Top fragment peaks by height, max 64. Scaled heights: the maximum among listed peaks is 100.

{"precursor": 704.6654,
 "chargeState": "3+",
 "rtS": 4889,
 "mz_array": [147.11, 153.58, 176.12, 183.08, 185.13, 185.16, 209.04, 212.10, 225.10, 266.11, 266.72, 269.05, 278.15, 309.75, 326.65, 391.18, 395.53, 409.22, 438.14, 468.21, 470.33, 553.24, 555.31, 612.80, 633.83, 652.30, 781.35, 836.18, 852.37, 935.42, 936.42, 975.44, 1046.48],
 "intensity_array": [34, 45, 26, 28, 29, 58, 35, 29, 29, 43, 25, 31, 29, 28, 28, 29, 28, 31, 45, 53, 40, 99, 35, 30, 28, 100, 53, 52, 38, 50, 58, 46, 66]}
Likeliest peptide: HSEQAVEATIAFC[+57.0215]NYIMK
Certainty: very high
Other contenders: none found
Mods: carbamidomethylation on C13 | Theoretical neutral mass: 2110.9816 Da | Error: -3.4 ppm | Explained intensity: 57% | Bond coverage: 9 of 17 | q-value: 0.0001 | Source protein: Uncharacterized protein (NITMOv2_0519, A0A0K2G7Q4) | Protein's organism: Nitrospira moscoviensis | Observed mass: 2110.974 Da | Stretches of unproven order: H1-S2, E3-A5, T9-I10, F12-I16
Fragment assignments:
ion	m/z
y1	147.11
IA internal	185.13
b2	225.10
y2	278.15
b6^2	326.65
b7^2	391.18
C[+57.0215]NY internal	438.14
b9-18^2	468.21
b5	553.24
b6	652.30
b7	781.35
b8	852.37
b9-18	935.42
b9-18 isotope	936.42
y7	975.44
y8	1046.48

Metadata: Sample origin: Nitrospira moscoviensis. The peptides come from proteins digested with trypsin. The data come from Q Exactive.